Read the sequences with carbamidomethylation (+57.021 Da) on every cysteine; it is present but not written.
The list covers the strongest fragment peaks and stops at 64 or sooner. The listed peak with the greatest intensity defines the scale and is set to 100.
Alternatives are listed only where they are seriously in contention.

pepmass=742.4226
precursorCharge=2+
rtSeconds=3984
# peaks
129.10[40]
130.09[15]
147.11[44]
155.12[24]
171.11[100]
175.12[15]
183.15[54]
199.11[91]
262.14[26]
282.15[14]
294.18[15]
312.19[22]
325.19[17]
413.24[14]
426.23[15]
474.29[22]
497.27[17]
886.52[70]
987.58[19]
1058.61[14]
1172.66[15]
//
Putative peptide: TPLNATPTTLVLDK (50%) / TPINATPTTLVLDK (50%)
Mass alone cannot separate the I and L versions.
Observed mass: 1482.831 Da
Ions assigned for the first candidate: y1-18 129.10, y1-17 130.09, y1 147.11, a2 171.11, b2 199.11, y2 262.14, b3-18 294.18, b3 312.19, int PLN 325.19, int PTTL 413.24, b4 426.23, y4 474.29, b5 497.27, y8 886.52, y9 987.58, y10 1058.61, y11 1172.66

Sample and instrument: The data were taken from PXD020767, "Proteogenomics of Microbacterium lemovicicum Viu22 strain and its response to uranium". Biological source: Microbacterium sp. LEw-1055. Recorded for this sample: strain: Viu22. Digestion protease: trypsin. Instrument used: Q Exactive HF.